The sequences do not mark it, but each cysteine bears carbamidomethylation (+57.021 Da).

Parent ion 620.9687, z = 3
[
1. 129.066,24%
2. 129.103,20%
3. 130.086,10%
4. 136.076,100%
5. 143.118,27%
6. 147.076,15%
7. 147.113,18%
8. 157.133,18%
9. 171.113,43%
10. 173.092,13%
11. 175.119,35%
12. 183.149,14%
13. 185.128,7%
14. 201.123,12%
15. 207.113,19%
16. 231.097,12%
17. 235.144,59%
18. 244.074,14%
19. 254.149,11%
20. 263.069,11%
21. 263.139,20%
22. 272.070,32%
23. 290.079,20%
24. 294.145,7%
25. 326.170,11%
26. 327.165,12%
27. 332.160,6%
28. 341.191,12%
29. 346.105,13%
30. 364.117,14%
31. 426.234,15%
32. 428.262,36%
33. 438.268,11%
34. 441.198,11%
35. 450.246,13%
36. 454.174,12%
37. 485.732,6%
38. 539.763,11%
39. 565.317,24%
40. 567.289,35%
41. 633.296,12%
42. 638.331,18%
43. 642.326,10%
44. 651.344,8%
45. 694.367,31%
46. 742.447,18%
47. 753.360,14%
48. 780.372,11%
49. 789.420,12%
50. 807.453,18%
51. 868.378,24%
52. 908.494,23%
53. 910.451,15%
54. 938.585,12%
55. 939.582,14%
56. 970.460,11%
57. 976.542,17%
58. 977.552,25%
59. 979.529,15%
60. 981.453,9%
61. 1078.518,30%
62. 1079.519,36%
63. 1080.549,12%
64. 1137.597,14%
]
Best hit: ECLSAYGTATIEHPGVR, 0.99
Modifications: only the fixed ones; Elemental formula: C79H125N23O27S; Monoisotopic mass: 1859.8836 Da; Error: +0.4 ppm; Backbone bonds with an ion: 9 of 16; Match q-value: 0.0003; Source protein: Sulfate adenylyltransferase (PANT1444_LOCUS11596, A0A7S0HQS1); Location: 152-168; Organism: Phaeocystis antarctica; Neutral mass: 1859.884 Da; Stretches of unproven order: E1-C2, L3-Y6, G7-T8, P14-V16
Peak annotations: imm. Y 136.08, y4 428.26, y1 175.12, b2-H2O 272.07, y6 694.37, y5 565.32, y8 908.49, b2 290.08, y7 807.45, y9 979.53, y11 1137.60, PGV internal 254.15, y12-NH3++ 642.33

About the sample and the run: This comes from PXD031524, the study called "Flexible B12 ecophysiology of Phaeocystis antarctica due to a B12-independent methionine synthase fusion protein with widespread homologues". This sample is of Phaeocystis antarctica origin. Tryptic digests of culture proteins; trap and C18 reverse-phase nano-LC (140 min gradient) on a Q Exactive Orbitrap, data-dependent top-10 MS2, label-free. Digestion was done with trypsin. The instrument used was Q Exactive.